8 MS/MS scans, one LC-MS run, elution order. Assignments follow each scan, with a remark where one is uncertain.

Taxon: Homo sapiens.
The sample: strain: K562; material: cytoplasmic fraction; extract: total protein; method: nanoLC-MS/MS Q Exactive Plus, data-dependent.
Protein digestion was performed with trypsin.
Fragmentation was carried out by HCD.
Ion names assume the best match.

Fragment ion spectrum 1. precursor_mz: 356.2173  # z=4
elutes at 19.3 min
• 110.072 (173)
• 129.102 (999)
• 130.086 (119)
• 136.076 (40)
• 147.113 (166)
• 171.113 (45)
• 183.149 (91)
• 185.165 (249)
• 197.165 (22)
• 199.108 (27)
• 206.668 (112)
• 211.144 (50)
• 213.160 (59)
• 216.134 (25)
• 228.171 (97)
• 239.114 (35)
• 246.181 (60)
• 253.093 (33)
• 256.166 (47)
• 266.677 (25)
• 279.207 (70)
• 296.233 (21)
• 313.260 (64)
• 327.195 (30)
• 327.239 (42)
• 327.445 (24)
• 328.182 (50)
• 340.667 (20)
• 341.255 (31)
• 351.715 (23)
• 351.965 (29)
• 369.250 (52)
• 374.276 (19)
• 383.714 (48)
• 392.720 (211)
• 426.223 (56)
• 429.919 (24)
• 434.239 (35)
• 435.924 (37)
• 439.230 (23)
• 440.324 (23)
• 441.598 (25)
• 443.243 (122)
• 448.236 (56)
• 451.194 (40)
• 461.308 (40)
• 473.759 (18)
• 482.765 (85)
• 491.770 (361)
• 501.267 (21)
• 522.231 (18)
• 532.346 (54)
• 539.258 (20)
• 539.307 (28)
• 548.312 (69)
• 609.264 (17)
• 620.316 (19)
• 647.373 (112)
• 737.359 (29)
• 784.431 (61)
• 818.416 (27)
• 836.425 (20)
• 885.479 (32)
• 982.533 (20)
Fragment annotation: y1 +K = 147.11 | y2 +V = 246.18 | y3 +K = 374.28 | y4 +S = 461.31 | y5 +A = 532.35 | y5 2+ = 266.68 | y6 +D = 647.37 | y7 +H = 784.43 | y7 2+ = 392.72 | y8 +T = 885.48 | y8 2+ = 443.24 | y9 +P = 982.53 | y9 2+ = 491.77 | y9 3+ = 328.18 | y10 2+ +L = 548.31 | y12 3+ +KV = 441.60 | b2 +VK = 228.17 | b3 +V = 327.24 | b4 +L = 440.32 | y1-H2O = 129.10 | y1-NH3 = 130.09 | y7-H2O 2+ = 383.71 | y8-H2O 2+ = 434.24 | y9-H2O 2+ = 482.77 | y10-H2O 2+ = 539.31 | b2-NH3 = 211.14 | parent-H2O 4+ = 351.72 | internal-PT-CO = 171.11 | internal-VL-CO = 185.17 | internal-PT = 199.11 | internal-VL = 213.16 | internal-SK = 216.13 | internal-TH = 239.11 | internal-HD = 253.09 | internal-KVL = 341.26 | internal-PTHD = 451.19 | internal-PTHDA = 522.23 | internal-PTHDAS = 609.26 | H immonium = 110.07 | parent-H2O 4+ isotope = 351.97
Likeliest peptide: VKVLPTHDASKVK
Probability: 0.99
Formula: C64H112N18O18 | Calculated monoisotopic mass: 1420.8402 Da | Backbone bonds with an ion: 12 of 12 | Stretches of unproven order: none

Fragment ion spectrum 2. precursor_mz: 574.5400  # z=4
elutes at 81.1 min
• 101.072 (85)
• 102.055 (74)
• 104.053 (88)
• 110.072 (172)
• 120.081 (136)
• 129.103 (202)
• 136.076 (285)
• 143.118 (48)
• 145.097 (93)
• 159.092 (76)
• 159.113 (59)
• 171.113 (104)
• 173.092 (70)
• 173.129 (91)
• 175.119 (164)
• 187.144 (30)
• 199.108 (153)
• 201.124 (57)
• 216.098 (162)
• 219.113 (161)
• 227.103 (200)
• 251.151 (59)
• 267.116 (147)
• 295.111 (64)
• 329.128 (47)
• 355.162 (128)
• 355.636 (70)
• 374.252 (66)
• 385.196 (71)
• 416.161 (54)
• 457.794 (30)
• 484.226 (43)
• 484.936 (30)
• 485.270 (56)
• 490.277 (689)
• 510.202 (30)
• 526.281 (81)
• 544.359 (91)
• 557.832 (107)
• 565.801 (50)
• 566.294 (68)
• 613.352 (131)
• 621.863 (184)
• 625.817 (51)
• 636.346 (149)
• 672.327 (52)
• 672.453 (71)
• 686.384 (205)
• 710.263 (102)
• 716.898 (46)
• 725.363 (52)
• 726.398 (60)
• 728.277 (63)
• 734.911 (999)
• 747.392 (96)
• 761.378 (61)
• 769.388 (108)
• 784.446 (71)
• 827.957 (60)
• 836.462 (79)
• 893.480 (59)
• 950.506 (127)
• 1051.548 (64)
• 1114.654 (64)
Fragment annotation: y1 +R = 175.12 | y4 +LKQ = 544.36 | y5 +K = 672.45 | y7 2+ +LE = 457.79 | y9 +AE = 1114.65 | y9 2+ = 557.83 | y10 2+ +Q = 621.86 | y11 2+ +E = 686.38 | y12 2+ +P = 734.91 | y12 3+ = 490.28 | y13 2+ +V = 784.45 | y14 2+ +S = 827.96 | y15 2+ +M = 893.48 | b2 +YM = 295.11 | b4 +SQ = 510.20 | b6 +MS = 728.28 | y10-NH3 2+ = 613.35 | y12-NH3 2+ = 726.40 | b6-H2O = 710.26 | a2 = 267.12 | internal-PE-CO = 199.11 | internal-SQ = 216.10 | internal-PE = 227.10 | internal-PEQ = 355.16 | Q immonium = 101.07 | E immonium = 102.06 | M immonium = 104.05 | Y immonium = 136.08
Likeliest peptide: YMSQMSVPEQAELEKLKQR
Probability: 0.99
Formula: C98H163N27O32S2 | Calculated monoisotopic mass: 2294.1399 Da | Backbone bonds with an ion: 12 of 18 | Stretches of unproven order: Y1-M2, S3-Q4, A11-E12, L13-E14, L16-Q18

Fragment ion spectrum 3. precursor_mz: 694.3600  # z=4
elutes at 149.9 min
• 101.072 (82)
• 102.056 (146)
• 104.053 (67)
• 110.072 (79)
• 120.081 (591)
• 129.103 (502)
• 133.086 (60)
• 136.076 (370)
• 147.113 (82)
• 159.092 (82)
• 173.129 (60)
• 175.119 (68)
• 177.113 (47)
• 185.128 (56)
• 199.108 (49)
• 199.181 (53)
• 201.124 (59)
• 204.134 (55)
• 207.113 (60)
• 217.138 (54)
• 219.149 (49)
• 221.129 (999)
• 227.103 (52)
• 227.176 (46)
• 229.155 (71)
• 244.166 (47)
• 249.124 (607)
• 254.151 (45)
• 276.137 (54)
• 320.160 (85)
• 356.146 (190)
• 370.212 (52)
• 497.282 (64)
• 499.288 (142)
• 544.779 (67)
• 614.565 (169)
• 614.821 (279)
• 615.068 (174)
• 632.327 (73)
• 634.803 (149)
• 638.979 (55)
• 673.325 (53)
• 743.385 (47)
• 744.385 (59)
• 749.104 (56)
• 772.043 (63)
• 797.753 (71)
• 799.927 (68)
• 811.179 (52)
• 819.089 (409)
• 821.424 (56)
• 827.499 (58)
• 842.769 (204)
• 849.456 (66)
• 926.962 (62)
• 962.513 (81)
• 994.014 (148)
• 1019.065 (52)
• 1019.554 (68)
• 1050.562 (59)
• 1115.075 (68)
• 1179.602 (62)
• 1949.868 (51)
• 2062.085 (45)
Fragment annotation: y1 +K = 147.11 | y2 +G = 204.13 | y13 2+ = 743.39 | y14 2+ +L = 799.93 | y15 2+ +V = 849.46 | y18 2+ +SAM = 994.01 | y19 2+ +I = 1050.56 | y20 2+ +E = 1115.08 | y21 2+ +E = 1179.60 | y22 3+ +P = 819.09 | y22 4+ = 614.57 | y23 3+ +A = 842.77 | y23 4+ = 632.33 | b2 +TF = 249.12 | b3 +A = 320.16 | y1-H2O = 129.10 | a2 = 221.13 | internal-IS-CO = 173.13 | internal-PE-CO = 199.11 | internal-IS = 201.12 | internal-PE = 227.10 | internal-KM(ox) = 276.14 | internal-PEE = 356.15 | E immonium = 102.06 | M immonium = 104.05 | F immonium = 120.08 | Y immonium = 136.08 | y22 4+ isotope = 614.82 | y22 4+ 2nd isotope = 615.07
Likeliest peptide: TFAPEEISAMVLTKM(ox)KETAEAYLGK
Probability: 0.90
Formula: C123H200N28O40S2 | Calculated monoisotopic mass: 2773.3918 Da | Backbone bonds with an ion: 11 of 24 | Stretches of unproven order: T1-F2, S8-M10, T13-L23

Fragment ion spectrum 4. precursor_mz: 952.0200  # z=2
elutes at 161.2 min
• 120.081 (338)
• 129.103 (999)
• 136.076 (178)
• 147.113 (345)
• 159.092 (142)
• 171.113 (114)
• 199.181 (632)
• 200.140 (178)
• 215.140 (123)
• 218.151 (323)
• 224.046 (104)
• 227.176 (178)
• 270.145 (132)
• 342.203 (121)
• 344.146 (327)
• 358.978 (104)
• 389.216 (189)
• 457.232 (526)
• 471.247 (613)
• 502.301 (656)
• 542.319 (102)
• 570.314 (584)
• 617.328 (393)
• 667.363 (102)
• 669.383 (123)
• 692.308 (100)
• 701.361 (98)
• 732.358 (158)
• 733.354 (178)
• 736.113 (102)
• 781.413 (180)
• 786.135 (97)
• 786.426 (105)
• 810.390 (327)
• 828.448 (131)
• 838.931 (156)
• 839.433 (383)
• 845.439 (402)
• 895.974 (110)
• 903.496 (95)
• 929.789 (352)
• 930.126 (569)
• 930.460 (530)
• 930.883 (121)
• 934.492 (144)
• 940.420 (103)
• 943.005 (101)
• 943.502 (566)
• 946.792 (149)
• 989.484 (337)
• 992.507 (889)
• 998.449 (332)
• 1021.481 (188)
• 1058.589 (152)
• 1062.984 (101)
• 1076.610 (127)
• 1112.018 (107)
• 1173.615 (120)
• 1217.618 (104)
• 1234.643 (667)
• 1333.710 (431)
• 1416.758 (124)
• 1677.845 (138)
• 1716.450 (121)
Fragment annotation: y1 +K = 147.11 | y2 +A = 218.15 | y4 +GN = 389.22 | y5 +L = 502.30 | y6 +D = 617.33 | y7 +D = 732.36 | y8 +L = 845.44 | y9 +F = 992.51 | y11 +NK = 1234.64 | y12 +V = 1333.71 | y12 2+ = 667.36 | y14 2+ +EV = 781.41 | y15 2+ +D = 838.93 | b2 +II = 227.18 | b3 +D = 342.20 | b4 +E = 471.25 | b5 +V = 570.31 | b6 +V = 669.38 | b9 +NKF = 1058.59 | b14 2+ = 786.43 | y1-H2O = 129.10 | y2-H2O = 200.14 | y11-NH3 = 1217.62 | a2 = 199.18 | a5 = 542.32 | parent-H2O 2+ = 943.01 | parent-NH3 2+ = 943.50 | internal-LG = 171.11 | internal-DEV = 344.15 | internal-IDEV = 457.23 | F immonium = 120.08
Likeliest peptide: IIDEVVNKFLDDLGNAK
Probability: 0.90
Formula: C85H139N21O28 | Calculated monoisotopic mass: 1902.0098 Da | Backbone bonds with an ion: 14 of 16 | Stretches of unproven order: N7-K8

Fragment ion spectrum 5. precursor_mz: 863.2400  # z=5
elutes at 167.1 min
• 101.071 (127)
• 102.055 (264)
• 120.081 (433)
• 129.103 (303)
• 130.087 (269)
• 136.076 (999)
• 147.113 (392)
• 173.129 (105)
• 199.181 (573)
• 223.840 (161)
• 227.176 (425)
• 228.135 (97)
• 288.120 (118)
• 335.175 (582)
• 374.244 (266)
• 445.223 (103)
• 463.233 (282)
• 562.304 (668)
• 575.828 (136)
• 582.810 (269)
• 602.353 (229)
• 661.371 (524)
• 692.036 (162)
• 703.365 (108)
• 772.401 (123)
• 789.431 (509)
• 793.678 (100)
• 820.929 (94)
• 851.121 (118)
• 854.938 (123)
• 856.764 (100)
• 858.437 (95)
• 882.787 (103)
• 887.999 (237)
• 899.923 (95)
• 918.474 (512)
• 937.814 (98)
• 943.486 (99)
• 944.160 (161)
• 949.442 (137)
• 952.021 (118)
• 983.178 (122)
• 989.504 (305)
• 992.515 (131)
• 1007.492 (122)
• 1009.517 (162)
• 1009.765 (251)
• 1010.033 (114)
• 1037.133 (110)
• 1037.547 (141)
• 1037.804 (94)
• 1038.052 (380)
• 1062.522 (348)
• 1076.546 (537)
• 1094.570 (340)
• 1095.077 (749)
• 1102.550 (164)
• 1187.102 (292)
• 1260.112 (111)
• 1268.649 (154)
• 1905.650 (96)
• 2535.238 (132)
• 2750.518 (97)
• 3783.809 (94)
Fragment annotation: y1 +K = 147.11 | y3 +GM = 335.18 | y4 +Q = 463.23 | y5 +V = 562.30 | y6 +V = 661.37 | y7 +Q = 789.43 | y8 +E = 918.47 | y9 +A = 989.50 | y10 +S = 1076.55 | y18 2+ = 1062.52 | b2 +IL = 227.18 | b3 +F = 374.24 | b5 +LD = 602.35 | b17 2+ = 952.02 | b19 2+ +N(deam)G = 1038.05 | b20 2+ +N = 1095.08 | b22 2+ +PS = 1187.10 | b23 2+ +Y = 1268.65 | y1-H2O = 129.10 | y1-NH3 = 130.09 | y4-H2O = 445.22 | y7-NH3 = 772.40 | b23-NH3 2+ = 1260.11 | a2 = 199.18 | internal-IN = 228.14 | internal-SAE = 288.12 | Q immonium = 101.07 | E immonium = 102.06 | F immonium = 120.08 | Y immonium = 136.08
Likeliest peptide: ILFLDPSGKVHPEIINEN(deam)GNPSYKYFYVSAEQVVQGMK
Probability: 0.55
Also possible: ILFLDPSGKVHPEIIN(deam)ENGNPSYKYFYVSAEQVVQGMK [0.30]

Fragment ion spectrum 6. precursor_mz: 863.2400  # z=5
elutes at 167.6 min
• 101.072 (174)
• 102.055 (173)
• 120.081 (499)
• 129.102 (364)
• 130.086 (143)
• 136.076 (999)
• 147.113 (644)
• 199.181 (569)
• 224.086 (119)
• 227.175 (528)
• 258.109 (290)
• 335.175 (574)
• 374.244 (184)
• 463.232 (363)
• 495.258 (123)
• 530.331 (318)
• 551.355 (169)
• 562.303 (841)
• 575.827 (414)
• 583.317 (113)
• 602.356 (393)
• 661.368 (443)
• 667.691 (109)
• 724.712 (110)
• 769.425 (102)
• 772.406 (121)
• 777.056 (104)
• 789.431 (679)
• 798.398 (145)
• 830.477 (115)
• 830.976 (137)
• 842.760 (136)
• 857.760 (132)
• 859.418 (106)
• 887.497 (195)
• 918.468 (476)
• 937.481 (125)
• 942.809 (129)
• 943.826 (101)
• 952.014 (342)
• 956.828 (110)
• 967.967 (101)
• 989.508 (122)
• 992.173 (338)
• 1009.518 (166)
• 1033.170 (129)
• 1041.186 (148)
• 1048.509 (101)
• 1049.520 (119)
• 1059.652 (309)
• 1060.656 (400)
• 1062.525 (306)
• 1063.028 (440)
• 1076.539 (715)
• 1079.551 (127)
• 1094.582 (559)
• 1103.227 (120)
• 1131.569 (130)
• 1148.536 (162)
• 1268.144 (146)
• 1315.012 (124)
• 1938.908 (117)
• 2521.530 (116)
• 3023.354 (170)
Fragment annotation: y1 +K = 147.11 | y3 +GM = 335.18 | y4 +Q = 463.23 | y5 +V = 562.30 | y6 +V = 661.37 | y7 +Q = 789.43 | y8 +E = 918.47 | y9 +A = 989.51 | y9 2+ = 495.26 | y10 +S = 1076.54 | y18 2+ = 1062.53 | b2 +IL = 227.18 | b3 +F = 374.24 | b5 +LD = 602.36 | b15 2+ = 830.48 | b16 2+ +N = 887.50 | b17 2+ +E = 952.01 | b26 3+ = 992.17 | b28 3+ +YV = 1079.55 | y1-H2O = 129.10 | y1-NH3 = 130.09 | y7-NH3 = 772.41 | a2 = 199.18 | internal-EQ = 258.11 | Q immonium = 101.07 | E immonium = 102.06 | F immonium = 120.08 | Y immonium = 136.08 | b15 2+ isotope = 830.98 | y18 2+ isotope = 1063.03
Likeliest peptide: ILFLDPSGKVHPEIINEN(deam)GNPSYKYFYVSAEQVVQGMK
Probability: 0.40
Also possible: ILFLDPSGKVHPEIINENGNPSYKYFYVSAEQVVQGMK selected as M+1 [0.35]; ILFLDPSGKVHPEIINENGN(deam)PSYKYFYVSAEQVVQGMK [0.10]

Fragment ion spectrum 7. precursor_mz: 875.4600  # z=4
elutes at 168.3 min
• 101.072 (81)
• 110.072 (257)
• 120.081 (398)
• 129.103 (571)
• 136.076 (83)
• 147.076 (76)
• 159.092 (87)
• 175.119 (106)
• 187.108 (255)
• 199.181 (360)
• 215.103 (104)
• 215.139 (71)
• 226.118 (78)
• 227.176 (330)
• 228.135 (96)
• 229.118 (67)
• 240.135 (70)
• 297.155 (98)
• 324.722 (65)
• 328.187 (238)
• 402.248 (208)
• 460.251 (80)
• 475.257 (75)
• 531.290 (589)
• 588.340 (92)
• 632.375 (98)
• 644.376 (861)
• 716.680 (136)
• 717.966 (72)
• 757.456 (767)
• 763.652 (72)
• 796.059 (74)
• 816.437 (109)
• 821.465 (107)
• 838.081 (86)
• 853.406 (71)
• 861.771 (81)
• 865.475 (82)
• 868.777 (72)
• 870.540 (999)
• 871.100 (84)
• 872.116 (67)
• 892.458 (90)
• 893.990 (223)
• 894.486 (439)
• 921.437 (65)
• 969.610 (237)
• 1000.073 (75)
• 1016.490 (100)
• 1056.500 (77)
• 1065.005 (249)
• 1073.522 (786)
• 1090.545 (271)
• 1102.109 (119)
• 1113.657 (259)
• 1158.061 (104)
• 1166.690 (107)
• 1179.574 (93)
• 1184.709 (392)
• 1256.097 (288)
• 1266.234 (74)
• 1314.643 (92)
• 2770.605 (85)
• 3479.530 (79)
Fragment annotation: y1 +R = 175.12 | y3 +NL = 402.25 | y4 +E = 531.29 | y5 +L = 644.38 | y6 +L = 757.46 | y7 +I = 870.54 | y8 +V = 969.61 | y10 +GS = 1113.66 | y11 +A = 1184.71 | b2 +DV = 215.10 | b3 +L = 328.19 | b4 +F = 475.26 | b5 +L = 588.34 | b18 2+ = 1016.49 | b19 2+ +N = 1073.52 | b25 2+ = 1314.64 | y11-H2O = 1166.69 | b16-NH3 2+ = 892.46 | b19-NH3 2+ = 1065.01 | b24-H2O 2+ = 1256.10 | a2 = 187.11 | internal-IL-CO = 199.18 | internal-IL = 227.18 | internal-NL = 228.14 | internal-EV = 229.12 | internal-PAA = 240.14 | internal-PAAG = 297.16 | F immonium = 120.08
Likeliest peptide: DVLFLKDC(cam)VGPEVEKAC(cam)ANPAAGSVILLENLR selected as M+1
Probability: 0.90
Formula: C153H253N41O48S2 | Calculated monoisotopic mass: 3496.8058 Da | Backbone bonds with an ion: 15 of 31 | Stretches of unproven order: D1-V2, K6-A18, P20-A21, G23-S24, N30-L31

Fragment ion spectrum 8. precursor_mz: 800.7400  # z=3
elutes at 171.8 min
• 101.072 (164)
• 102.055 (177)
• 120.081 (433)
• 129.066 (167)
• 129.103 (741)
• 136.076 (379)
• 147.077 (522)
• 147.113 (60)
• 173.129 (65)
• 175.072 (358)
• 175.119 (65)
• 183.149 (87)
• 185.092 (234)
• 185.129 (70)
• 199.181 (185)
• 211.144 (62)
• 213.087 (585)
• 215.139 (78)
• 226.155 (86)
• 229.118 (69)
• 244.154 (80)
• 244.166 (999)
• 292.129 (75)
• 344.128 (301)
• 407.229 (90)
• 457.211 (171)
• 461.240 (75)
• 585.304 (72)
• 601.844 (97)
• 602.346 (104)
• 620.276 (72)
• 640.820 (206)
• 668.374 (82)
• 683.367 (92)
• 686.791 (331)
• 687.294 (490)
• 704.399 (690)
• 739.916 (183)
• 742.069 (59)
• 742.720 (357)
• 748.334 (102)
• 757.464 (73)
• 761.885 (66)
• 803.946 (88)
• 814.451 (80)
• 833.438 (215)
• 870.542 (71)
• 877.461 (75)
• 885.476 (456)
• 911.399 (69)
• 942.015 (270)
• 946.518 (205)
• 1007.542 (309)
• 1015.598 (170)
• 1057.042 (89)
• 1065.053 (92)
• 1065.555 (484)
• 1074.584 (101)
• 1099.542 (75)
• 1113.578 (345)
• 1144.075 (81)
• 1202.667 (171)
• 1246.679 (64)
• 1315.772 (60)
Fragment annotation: y1 +K = 147.11 | y2 +P = 244.17 | y3 +Y = 407.23 | y6 +PSL = 704.40 | y7 +E = 833.44 | y8 +I = 946.52 | y9 +Q = 1074.58 | y10 2+ +K = 601.84 | y11 +L = 1315.77 | y12 2+ +Y = 739.92 | y13 2+ +Q = 803.95 | y14 2+ +Y = 885.48 | y15 2+ +L = 942.02 | y16 2+ +M = 1007.54 | y17 2+ +D = 1065.05 | y18 2+ +P = 1113.58 | y18 3+ = 742.72 | b2 +SS = 175.07 | y1-H2O = 129.10 | y2-H2O = 226.16 | a2 = 147.08 | internal-SP = 185.09 | internal-PD = 213.09 | internal-YQ = 292.13 | internal-PDM = 344.13 | internal-PDML = 457.21 | internal-PSLY = 461.24 | internal-PDMLY = 620.28 | internal-PDMLYQ = 748.33 | Q immonium = 101.07 | E immonium = 102.06 | Y immonium = 136.08 | y10 2+ isotope = 602.35
Likeliest peptide: SSPDMLYQYLKQIEPSLYPK
Probability: 0.90
Formula: C111H170N24O33S | Calculated monoisotopic mass: 2399.2083 Da | Backbone bonds with an ion: 16 of 19 | Stretches of unproven order: P15-L17